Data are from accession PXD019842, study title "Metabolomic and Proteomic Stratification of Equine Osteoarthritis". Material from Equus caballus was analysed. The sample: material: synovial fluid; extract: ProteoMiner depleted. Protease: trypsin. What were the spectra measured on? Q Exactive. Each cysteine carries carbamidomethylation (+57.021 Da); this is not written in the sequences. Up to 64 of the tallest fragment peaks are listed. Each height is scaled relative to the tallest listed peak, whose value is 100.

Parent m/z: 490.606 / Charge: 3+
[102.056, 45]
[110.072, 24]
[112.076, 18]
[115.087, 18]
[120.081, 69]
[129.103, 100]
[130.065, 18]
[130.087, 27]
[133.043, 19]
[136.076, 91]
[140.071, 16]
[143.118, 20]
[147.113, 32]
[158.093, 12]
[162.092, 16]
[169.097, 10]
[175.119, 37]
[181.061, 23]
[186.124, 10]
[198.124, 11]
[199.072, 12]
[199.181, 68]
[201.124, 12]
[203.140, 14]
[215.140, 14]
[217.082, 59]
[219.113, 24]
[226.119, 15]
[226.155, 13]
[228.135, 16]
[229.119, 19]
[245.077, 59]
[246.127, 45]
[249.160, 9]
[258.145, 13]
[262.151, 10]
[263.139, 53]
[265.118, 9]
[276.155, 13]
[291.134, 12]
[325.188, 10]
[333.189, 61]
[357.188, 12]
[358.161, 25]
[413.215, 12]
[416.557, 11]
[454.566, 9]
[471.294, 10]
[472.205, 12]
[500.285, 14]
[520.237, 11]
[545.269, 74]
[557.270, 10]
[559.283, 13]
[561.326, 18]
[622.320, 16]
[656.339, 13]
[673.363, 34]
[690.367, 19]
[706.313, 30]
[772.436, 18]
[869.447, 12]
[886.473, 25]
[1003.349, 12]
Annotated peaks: 175.12 y1, 333.19 y3, 545.27 y5, 673.36 y6, 772.44 y7, 886.47 y8, 500.29 y9(2+), 622.32 y11(2+), 158.09 y1-NH3, 656.34 y6-NH3, 869.45 y8-NH3, 199.18 a2, 358.16 internal IDE, 472.21 internal DELN, 102.06 E immonium
Candidates:
1. IIDELNVKPDGTR (high)
Modifications: none | Elemental formula: C63H108N18O22 | Bond coverage: 8 of 12 | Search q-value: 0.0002 | From protein: Collagen alpha-3(VI) chain (COL6A3, A0A5F5PTP6) | Organism: Equus caballus | Neutral mass: 1468.796 Da | Stretches of unproven order: D3-E4, P9-D10, G11-T12